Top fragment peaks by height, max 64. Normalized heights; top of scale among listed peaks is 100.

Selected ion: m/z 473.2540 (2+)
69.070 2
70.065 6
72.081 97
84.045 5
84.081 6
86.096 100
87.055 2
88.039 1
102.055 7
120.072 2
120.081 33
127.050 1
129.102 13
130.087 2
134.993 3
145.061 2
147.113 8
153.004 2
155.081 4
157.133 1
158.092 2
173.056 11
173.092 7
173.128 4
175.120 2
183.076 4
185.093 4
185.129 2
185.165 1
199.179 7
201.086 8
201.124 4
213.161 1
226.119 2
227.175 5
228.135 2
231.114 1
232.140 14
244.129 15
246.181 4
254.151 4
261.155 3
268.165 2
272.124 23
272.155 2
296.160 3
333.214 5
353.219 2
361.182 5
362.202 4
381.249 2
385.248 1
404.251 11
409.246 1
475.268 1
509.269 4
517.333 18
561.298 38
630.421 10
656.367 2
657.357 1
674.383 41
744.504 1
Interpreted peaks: 72.081 [immonium V]; 84.045 [immonium E-H2O]; 86.096 [immonium L/I]; 88.039 [a1]; 102.055 [immonium E]; 145.061 [a2]; 158.092 [y1-NH3]; 173.056 [b2]; 173.128 [internal LS-CO]; 175.120 [y1]; 185.165 [internal VL-CO]; 201.124 [internal LS]; 213.161 [internal VL]; 232.140 [y2]; 244.129 [a3]; 272.124 [b3]; 361.182 [y3]; 561.298 [y5]; 656.367 [y6-H2O]; 657.357 [y6-NH3]; 674.383 [y6]
Rank 1: DGVLSLEGR (confidence 99%)
Mods: none | Formula: C39H68N12O15 | Monoisotopic mass: 944.4927 Da | Precursor error: +0.8 ppm | Share of listed intensity explained: 65% | Cleavages seen: 6 of 8 | Neutral mass: 944.493 Da | Residues the ladder does not order: D1-G2, S5-L6
Another precursor seems to contribute: EAIILASVK (2+), giving 147.113 [y1]; 201.086 [b2]; 246.181 [y2]; 333.214 [y3]; 404.251 [y4]; 517.333 [y5]; 630.421 [y6]

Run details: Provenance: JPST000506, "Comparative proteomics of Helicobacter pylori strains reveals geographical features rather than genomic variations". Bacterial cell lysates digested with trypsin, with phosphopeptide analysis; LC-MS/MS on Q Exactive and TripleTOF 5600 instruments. Recorded for this sample: organism: Helicobacter pylori. Protease used: trypsin.